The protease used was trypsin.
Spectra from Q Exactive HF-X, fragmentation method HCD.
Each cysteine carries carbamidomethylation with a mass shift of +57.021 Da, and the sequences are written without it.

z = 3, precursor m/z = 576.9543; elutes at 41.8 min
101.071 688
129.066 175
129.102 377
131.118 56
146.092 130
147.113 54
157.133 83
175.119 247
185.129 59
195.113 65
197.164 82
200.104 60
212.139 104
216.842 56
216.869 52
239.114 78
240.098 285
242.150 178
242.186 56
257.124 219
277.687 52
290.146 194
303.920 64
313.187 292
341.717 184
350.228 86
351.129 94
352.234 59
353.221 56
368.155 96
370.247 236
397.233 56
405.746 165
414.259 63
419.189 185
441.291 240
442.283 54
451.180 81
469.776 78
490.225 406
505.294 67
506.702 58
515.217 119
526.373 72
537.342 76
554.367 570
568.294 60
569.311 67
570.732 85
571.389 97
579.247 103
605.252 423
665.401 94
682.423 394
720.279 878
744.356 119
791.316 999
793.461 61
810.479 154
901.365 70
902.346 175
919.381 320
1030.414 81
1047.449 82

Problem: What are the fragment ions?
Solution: y1 175.12; y2 290.15; y3 419.19; y4 490.23; y5 605.25; y6 720.28; y7 791.32; y8 919.38; b2 242.19; b3 370.25; b5 554.37; b5++ 277.69; b6 682.42; b6++ 341.72; b7 810.48; b7++ 405.75; b8++ 469.78; b9++ 505.29; y8-H2O 901.37; y8-NH3 902.35; y9-NH3 1030.41; y9-H2O++ 515.22; y10-H2O++ 579.25; b3-H2O 352.23; b3-NH3 353.22; b4-H2O++ 212.14; b5-NH3 537.34; b6-NH3 665.40; b7-NH3 793.46; b7-NH3++ 397.23; a5 526.37; internal AL-CO 157.13; internal AL 185.13; internal QA 200.10; internal IQ 242.15; internal QQ 257.12; internal IQA 313.19; Imm-Q 101.07

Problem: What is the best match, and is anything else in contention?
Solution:
1. KIQALQQQADDAEDR, probability 99%

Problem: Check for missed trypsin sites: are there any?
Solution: The chain stayed uncut after K1, which makes 1.

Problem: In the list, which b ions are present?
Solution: b2, b3, b5, b6, b7, b8 and b9.